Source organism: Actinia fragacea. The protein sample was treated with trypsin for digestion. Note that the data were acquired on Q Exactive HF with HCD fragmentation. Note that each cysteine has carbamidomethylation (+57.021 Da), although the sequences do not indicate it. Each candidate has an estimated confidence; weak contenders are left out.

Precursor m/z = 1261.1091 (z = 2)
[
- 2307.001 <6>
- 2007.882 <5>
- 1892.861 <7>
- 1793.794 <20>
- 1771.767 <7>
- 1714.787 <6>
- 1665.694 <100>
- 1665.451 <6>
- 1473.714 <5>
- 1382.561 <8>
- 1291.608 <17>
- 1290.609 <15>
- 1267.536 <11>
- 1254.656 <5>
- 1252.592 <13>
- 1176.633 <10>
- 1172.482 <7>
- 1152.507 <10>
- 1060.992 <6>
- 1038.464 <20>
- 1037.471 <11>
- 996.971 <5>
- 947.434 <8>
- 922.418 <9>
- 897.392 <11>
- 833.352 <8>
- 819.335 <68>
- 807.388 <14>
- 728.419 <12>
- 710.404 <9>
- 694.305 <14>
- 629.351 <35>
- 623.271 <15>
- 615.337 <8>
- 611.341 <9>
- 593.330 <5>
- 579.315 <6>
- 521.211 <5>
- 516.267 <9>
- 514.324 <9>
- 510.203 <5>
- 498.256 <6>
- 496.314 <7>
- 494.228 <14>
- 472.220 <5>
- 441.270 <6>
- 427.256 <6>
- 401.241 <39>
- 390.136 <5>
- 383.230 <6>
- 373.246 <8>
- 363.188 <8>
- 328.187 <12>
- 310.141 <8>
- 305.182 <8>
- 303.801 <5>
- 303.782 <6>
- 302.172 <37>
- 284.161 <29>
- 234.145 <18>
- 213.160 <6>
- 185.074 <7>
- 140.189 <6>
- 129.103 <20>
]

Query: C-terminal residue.
It is lysine (K).

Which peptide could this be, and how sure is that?
STIVLDVKPWDDETDLAEMESK (99%)

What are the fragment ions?
y1-18: 129.103
internal-IV: 213.160
y2: 234.145
b3-18: 284.161
b3: 302.172
internal-VLD: 328.187
y3: 363.188
a4: 373.246
b4-18: 383.230
internal-EME: 390.136
b4: 401.241
internal-VLDV: 427.256
internal-IVLD: 441.270
y4: 494.228
b5-18: 496.314
b5: 514.324
b6-18: 611.341
y5: 623.271
b6: 629.351
y6: 694.305
b7-18: 710.404
b7: 728.419
y7: 807.388
y14^2: 833.352
y15^2: 897.392
y8: 922.418
y18^2: 1060.992
y10: 1152.507
parent-17^2: 1252.592
y11: 1267.536
y12: 1382.561
y14: 1665.694
y15: 1793.794
y16: 1892.861
y17: 2007.882